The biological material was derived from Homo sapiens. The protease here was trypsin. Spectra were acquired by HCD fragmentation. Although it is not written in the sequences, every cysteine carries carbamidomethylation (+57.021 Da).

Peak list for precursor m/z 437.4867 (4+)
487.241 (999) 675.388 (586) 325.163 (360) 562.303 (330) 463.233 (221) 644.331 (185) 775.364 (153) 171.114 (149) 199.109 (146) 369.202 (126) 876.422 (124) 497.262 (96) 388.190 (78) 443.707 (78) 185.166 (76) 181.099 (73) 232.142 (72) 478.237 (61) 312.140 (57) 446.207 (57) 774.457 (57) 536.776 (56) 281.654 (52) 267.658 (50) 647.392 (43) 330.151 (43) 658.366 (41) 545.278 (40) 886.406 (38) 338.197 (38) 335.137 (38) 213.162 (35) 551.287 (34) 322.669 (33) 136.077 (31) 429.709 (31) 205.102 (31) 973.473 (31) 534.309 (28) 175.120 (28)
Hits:
  KGNYVLVPTMFQHGR	high
Calculated monoisotopic mass: 1745.9035 Da | Mass error: +8.1 ppm | Protein's organism: Homo sapiens | Observed mass: 1745.918 Da
Peaks accounted for:
487.241 (999) [y8++] 675.388 (586) [b6+] 325.163 (360) [y8+++] 562.303 (330) [b5+] 463.233 (221) [b4+] 644.331 (185) [y5+] 775.364 (153) [?] 171.114 (149) [internal-PT-CO] 199.109 (146) [internal-PT] 369.202 (126) [y3+] 876.422 (124) [y7+] 497.262 (96) [y4+] 388.190 (78) [y6++] 443.707 (78) [?] 185.166 (76) [internal-VL-CO] 181.099 (73) [internal-PT-H2O] 232.142 (72) [y2+] 478.237 (61) [y8-H2O++] 312.140 (57) [internal-PTM-H2O] 446.207 (57) [b4-NH3+] 774.457 (57) [b7+] 536.776 (56) [y9++] 281.654 (52) [b5++] 267.658 (50) [?] 647.392 (43) [a6+] 330.151 (43) [internal-PTM] 658.366 (41) [b6-NH3+] 545.278 (40) [b5-NH3+] 886.406 (38) [?] 338.197 (38) [b6++] 335.137 (38) [internal-GNY] 213.162 (35) [internal-VL] 551.287 (34) [?] 322.669 (33) [y5++] 136.077 (31) [Imm-Y] 429.709 (31) [y7-H2O++] 205.102 (31) [?] 973.473 (31) [y8+] 534.309 (28) [a5+] 175.120 (28) [y1+]